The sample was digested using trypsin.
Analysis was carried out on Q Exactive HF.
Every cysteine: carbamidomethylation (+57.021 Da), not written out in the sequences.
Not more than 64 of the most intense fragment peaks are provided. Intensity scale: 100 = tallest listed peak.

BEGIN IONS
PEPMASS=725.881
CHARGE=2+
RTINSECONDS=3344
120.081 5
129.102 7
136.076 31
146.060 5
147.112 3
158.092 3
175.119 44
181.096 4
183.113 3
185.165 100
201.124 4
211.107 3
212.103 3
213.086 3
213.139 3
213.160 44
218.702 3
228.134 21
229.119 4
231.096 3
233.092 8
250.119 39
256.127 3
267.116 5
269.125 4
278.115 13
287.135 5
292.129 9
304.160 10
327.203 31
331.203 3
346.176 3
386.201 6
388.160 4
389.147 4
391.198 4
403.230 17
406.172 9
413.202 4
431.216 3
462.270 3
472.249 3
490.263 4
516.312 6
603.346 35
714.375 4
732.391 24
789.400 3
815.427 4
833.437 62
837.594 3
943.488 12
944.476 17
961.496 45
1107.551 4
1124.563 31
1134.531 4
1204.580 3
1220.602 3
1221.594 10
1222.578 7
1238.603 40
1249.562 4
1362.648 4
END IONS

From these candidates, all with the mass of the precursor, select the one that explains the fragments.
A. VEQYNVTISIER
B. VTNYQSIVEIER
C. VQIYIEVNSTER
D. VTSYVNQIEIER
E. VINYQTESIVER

Chosen: E (VINYQTESIVER). The b and y ion matches total 3 for A, 3 for B, 3 for C, 3 for D and 13 for E.

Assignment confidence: 99%
Peak identities: {"Y immonium": 136.076, "y1-NH3": 158.092, "y1": 175.119, "SI-H2O internal": 183.113, "a2": 185.165, "SI internal": 201.124, "VE-H2O internal": 211.107, "TE-H2O internal": 213.086, "b2": 213.160, "IN internal": 228.134, "VE internal": 229.119, "TE internal": 231.096, "NY-CO internal": 250.119, "NY internal": 278.115, "y2-NH3": 287.135, "YQ internal": 292.129, "y2": 304.160, "b3": 327.203, "y3-NH3": 386.201, "INY internal": 391.198, "y3": 403.230, "NYQ internal": 406.172, "TESI internal": 431.216, "a4": 462.270, "b4": 490.263, "y4": 516.312, "y5": 603.346, "y6-H2O": 714.375, "y6": 732.391, "y7-H2O": 815.427, "y7": 833.437, "y8-H2O": 943.488, "y8-NH3": 944.476, "y8": 961.496, "y9": 1124.563, "y10-H2O": 1220.602, "y10": 1238.603}